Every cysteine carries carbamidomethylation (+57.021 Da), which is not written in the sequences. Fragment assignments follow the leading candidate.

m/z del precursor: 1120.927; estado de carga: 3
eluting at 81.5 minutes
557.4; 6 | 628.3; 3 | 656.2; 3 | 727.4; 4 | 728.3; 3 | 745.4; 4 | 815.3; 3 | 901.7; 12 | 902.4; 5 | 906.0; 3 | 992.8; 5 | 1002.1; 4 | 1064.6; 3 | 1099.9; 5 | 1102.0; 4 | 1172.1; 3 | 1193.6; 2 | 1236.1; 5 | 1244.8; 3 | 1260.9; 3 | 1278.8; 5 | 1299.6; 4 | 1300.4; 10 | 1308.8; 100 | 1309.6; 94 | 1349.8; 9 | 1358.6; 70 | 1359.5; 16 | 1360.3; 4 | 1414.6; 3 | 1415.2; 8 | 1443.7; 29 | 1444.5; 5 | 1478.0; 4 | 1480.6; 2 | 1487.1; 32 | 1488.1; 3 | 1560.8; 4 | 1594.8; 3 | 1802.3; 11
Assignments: 1308.8 [y23++], 1358.6 [y24++], 1487.1 [y27++], 1443.7 [y26++], 901.7 [y15++], 1300.4 [y23-NH3++], 1415.2 [y25++], 745.4 [b8], 727.4 [b8-H2O], 1478.0 [y27-H2O++], 628.3 [b7-H2O], 906.0 [y24+++]
Interpretation: VASMSGIVPSTETIAN[Deamidated]GTYPVSRPLFFYVKK (0.80)
Precursor neutral mass: 3359.759 Da

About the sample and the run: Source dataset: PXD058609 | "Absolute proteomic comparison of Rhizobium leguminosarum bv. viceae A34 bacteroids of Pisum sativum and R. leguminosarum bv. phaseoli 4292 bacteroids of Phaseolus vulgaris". Sample details: material: root nodule bacteroids. The peptides come from proteins digested with trypsin. Mass spectrometer LTQ Orbitrap, fragmentation CID. Fragment masses are of low resolution, good to about 0.5 m/z.